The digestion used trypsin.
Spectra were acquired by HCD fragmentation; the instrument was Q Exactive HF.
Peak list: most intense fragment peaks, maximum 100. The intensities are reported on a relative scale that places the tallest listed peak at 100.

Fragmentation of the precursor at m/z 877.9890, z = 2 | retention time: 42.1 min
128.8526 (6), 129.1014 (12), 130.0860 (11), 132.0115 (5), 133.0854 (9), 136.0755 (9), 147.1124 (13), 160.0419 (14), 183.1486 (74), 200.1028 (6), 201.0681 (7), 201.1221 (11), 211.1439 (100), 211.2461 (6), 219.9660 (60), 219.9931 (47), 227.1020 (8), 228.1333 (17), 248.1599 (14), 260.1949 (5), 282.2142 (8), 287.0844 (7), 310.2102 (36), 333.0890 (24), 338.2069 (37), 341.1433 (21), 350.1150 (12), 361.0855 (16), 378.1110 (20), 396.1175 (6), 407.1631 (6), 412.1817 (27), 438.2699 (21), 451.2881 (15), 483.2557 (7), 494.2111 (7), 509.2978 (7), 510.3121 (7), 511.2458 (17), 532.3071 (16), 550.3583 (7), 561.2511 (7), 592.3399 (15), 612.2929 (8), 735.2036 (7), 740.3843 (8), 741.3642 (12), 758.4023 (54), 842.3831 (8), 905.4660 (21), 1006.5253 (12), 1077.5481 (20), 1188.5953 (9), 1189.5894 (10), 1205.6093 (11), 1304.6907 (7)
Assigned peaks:
| m/z | ion |
|---|---|
| 129.1014 | y1-18 |
| 130.0860 | y1-17 |
| 147.1124 | y1 |
| 248.1599 | y2 |
| 310.2102 | a3 |
| 338.2069 | b3 |
| 341.1433 | int. PEN |
| 412.1817 | int. PENA |
| 438.2699 | int. PLVQ |
| 451.2881 | b4 |
| 511.2458 | int. PENAV |
| 532.3071 | y5 |
| 550.3583 | b5 |
| 612.2929 | int. PENAVT |
| 740.3843 | y7-18 |
| 758.4023 | y7 |
| 905.4660 | y8 |
| 1006.5253 | y9 |
| 1077.5481 | y10 |
| 1188.5953 | y11-17 |
| 1189.5894 | y11-17 iso1 |
| 1205.6093 | y11 |
| 1304.6907 | y12 |
Possible sequences:
1) [+27.9949]-LVPLVQATFPENAVTK (0.90)
Elemental formula: C81H131N19O24
Precursor error: +1.1 ppm
Bonds covered: 10 of 15
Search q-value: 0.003
Measured neutral mass: 1753.963 Da